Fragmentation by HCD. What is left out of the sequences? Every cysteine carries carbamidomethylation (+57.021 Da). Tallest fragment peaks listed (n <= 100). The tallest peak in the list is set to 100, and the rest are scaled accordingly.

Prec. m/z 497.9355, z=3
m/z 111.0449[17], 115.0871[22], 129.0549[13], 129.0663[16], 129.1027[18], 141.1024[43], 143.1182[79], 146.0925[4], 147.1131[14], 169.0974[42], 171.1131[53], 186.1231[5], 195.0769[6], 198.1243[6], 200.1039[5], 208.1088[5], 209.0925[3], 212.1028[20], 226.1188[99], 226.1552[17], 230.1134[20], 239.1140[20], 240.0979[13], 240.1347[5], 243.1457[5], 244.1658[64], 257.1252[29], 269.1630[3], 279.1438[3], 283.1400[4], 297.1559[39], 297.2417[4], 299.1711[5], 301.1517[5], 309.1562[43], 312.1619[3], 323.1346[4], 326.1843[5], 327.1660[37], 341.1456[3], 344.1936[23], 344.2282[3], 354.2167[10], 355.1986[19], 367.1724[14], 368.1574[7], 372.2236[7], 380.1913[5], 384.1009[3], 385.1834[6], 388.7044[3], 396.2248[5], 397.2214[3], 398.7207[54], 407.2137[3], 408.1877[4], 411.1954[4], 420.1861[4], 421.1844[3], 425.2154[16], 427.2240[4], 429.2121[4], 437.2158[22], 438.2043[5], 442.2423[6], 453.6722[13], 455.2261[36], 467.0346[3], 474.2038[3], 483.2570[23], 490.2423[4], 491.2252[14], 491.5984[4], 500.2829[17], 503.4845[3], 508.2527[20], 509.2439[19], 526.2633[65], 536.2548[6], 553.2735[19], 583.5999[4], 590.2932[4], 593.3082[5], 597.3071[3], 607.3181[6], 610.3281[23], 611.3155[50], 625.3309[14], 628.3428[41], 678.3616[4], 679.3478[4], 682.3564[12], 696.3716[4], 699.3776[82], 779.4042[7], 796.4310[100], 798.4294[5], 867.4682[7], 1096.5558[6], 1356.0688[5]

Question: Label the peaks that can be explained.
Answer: 147.1131 y1 +K | 244.1658 y2 +P | 372.2236 y3 +Q | 500.2829 y4 +Q | 628.3428 y5 +Q | 699.3776 y6 +A | 796.4310 y7 +P | 398.7207 y7^2 | 867.4682 y8 +A | 171.1131 b2 +VA | 396.2248 b4 +PQ | 625.3309 b6 +TQ | 696.3716 b7 +A | 129.1027 y1-18 | 226.1552 y2-18 | 354.2167 y3-18 | 355.1986 y3-17 | 483.2570 y4-17 | 611.3155 y5-17 | 682.3564 y6-17 | 779.4042 y7-17 | 607.3181 b6-18 | 678.3616 b7-18 | 679.3478 b7-17 | 143.1182 a2 | 141.1024 AP-28 internal | 169.0974 AP internal | 198.1243 PQ-28 internal | 200.1039 QA internal | 212.1028 QT-18 internal | 226.1188 PQ internal | 230.1134 QT internal | 240.1347 APA internal | 257.1252 QQ internal | 283.1400 TQA-18 internal | 297.1559 APQ internal | 301.1517 TQA internal | 309.1562 PQT-18 internal | 327.1660 PQT internal | 385.1834 QQQ internal | 425.2154 PAQQ internal | 429.2121 QTQA internal | 455.2261 PQTQ internal | 526.2633 PQTQA internal | 553.2735 PAQQQ internal

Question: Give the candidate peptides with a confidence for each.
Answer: VAPQTQAPAQQQPK 0.99